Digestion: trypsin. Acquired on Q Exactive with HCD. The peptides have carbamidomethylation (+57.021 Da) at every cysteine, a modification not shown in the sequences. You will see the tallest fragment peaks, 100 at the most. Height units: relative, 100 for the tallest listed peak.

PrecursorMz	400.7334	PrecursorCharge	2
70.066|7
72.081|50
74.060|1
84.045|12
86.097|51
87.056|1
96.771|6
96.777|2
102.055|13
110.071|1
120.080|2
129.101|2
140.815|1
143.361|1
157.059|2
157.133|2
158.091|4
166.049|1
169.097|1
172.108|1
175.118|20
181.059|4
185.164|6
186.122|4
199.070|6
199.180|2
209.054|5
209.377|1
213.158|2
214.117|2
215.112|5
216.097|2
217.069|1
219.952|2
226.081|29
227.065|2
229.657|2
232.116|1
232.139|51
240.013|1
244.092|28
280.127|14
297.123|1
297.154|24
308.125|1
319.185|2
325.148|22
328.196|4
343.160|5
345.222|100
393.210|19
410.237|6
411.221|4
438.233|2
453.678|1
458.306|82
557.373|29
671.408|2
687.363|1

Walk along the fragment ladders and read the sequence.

The neutral mass calculated from the precursor m/z 400.7334 and charge 2+ is 799.452 Da.

y series, C-terminal end first, starting from the mass of water plus a proton (19.018):
y1 175.118: +156.100 = R
y2 232.139: +57.021 = G
y3 345.222: +113.083 = L/I
y4 458.306: +113.084 = L/I
y5 557.373: +99.067 = V
Last y ion to MH+: 243.09 = a gap that could be D + Q, or E + N, or G + W

From the N-terminus, the b series, with one proton (1.007) as its origin:
b2 244.092: +243.085 = a gap that could be D + Q, or E + N, or G + W
b3 343.160: +99.068 = V

These singly charged ions give only part of the sequence: [243.085 Da]VLLGR. L is written for L/I.

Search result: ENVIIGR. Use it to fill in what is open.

243.085 = EN (calculated 243.086)
Peptide mass: 799.455 Da (calculated).

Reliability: firm, 99%
Peak identities: 175.12 is y1 +R | 232.14 is y2 +G | 345.22 is y3 +I | 458.31 is y4 +I | 229.66 is y4²⁺ | 557.37 is y5 +V | 244.09 is b2 +EN | 343.16 is b3 +V | 158.09 is y1-NH3 | 215.11 is y2-NH3 | 328.20 is y3-NH3 | 226.08 is b2-H2O | 227.07 is b2-NH3 | 325.15 is b3-H2O | 438.23 is b4-H2O | 102.06 is a1 | 216.10 is a2 | 185.16 is VI-CO internal | 186.12 is NV-CO internal | 213.16 is VI internal | 214.12 is NV internal | 72.08 is immonium V | 84.05 is immonium E-H2O | 86.10 is immonium L/I | 87.06 is immonium N